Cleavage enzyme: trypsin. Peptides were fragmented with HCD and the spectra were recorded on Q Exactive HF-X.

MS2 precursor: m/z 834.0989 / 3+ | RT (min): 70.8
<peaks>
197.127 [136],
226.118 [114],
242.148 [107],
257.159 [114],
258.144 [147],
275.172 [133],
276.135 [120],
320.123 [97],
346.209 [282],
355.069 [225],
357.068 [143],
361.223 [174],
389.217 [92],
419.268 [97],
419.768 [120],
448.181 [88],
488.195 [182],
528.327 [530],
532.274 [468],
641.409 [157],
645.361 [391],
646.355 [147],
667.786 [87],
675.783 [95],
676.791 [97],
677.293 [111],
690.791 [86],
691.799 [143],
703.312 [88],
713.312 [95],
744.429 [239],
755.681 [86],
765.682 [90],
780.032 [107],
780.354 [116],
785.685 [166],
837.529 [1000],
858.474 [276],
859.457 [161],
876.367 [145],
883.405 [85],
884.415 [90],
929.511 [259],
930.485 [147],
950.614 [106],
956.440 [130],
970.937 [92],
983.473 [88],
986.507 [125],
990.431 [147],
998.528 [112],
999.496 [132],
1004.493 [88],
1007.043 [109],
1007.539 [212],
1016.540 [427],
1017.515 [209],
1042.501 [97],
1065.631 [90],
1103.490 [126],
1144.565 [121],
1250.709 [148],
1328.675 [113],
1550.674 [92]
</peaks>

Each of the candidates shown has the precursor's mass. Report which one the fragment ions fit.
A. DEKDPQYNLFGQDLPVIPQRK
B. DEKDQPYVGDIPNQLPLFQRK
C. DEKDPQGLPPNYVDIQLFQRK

A
Tally of matched b and y ions: 14 for A, 4 for B and 4 for C.

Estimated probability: 98%
Ion assignments:
- 419.268: y7++
- 448.181: internal FGQD
- 488.195: b4
- 528.327: y4
- 641.409: y5
- 713.312: b6
- 837.529: y7
- 876.367: b7
- 950.614: y8
- 990.431: b8
- 998.528: y17-NH3++
- 1007.043: y17++
- 1007.539: y17++ 13C
- 1065.631: y9
- 1103.490: b9
- 1250.709: y11
- 1550.674: b13